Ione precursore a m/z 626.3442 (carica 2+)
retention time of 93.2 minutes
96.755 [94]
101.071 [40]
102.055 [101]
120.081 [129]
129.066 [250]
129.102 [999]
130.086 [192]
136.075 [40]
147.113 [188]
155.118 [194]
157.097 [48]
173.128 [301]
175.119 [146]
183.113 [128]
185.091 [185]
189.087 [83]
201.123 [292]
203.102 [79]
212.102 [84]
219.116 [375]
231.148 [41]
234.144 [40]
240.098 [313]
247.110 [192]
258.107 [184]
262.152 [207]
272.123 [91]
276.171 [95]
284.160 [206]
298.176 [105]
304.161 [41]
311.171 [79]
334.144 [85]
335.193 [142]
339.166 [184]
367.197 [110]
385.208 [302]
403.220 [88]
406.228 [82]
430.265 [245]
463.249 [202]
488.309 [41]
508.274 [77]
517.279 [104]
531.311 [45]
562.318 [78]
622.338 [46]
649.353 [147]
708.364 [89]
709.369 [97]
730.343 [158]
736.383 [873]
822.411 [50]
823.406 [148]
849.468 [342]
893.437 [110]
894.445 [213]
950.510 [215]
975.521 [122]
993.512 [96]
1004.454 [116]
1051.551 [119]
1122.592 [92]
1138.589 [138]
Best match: ISTTISSVGATSK
Est. probability: 0.99
Calculated monoisotopic mass: 1250.6718 Da
Explained intensity: 49%
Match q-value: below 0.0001
Protein: C2H2-type domain-containing protein (TRIADDRAFT_52848, B3RMI1)
Neutral mass: 1250.674 Da
Residues whose order the peaks leave open: none
Peak annotations:
y1-H2O: 129.102
y1-NH3: 130.086
y1: 147.113
a2: 173.128
b2-H2O: 183.113
b2: 201.123
y2: 234.144
b3-H2O: 284.160
y3: 335.193
b4-H2O: 385.208
b4: 403.220
y4: 406.228
y5: 463.249
y11-H2O^2: 517.279
y6: 562.318
y7: 649.353
y8: 736.383
y9: 849.468
y10: 950.510
y11: 1051.551
y12: 1138.589

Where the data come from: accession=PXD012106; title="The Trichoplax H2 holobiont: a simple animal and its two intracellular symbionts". Derived from Trichoplax sp. H2. Digestion protease: trypsin. MS instrument: Q Exactive | fragmentation: HCD.